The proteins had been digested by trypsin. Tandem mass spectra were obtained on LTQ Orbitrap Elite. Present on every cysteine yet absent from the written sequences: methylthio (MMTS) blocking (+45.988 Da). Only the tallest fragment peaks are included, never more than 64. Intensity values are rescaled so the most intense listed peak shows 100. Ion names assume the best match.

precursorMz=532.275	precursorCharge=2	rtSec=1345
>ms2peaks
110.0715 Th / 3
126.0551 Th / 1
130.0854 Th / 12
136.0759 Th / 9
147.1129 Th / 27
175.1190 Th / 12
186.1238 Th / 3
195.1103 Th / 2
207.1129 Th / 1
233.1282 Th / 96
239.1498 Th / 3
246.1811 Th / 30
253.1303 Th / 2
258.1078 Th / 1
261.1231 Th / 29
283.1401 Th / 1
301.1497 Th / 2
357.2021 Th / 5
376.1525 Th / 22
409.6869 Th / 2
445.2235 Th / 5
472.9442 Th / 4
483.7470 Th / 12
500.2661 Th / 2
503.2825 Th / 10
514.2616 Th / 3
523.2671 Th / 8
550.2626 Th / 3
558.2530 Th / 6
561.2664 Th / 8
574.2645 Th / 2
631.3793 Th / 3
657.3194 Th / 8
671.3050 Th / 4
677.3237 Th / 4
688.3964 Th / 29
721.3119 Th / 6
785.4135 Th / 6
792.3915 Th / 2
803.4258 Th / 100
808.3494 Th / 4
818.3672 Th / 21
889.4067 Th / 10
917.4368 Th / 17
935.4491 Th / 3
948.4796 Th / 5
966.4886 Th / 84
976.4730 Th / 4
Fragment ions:
  147.1129 y1
  246.1811 y2
  503.2825 y4
  631.3793 y5
  688.3964 y6
  803.4258 y7
  966.4886 y8
  483.7470 y8++
  261.1231 b2
  376.1525 b3
  561.2664 b5
  818.3672 b7
  409.6869 b7++
  917.4368 b8
  130.0854 y1-NH3
  785.4135 y7-H2O
  948.4796 y8-H2O
  233.1282 a2
  523.2671 p-H2O++
  186.1238 int(GK)
  258.1078 int(QE)
  301.1497 int(DGK)
  136.0759 imm. Y
Best hit: PYDGKQEVK
Reliability: 0.99
Chemical formula: C47H74N12O16
Calculated mass: 1062.5346 Da
Matched intensity: 84%
Bonds covered: 7 of 8
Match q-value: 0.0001
Neutral mass: 1062.535 Da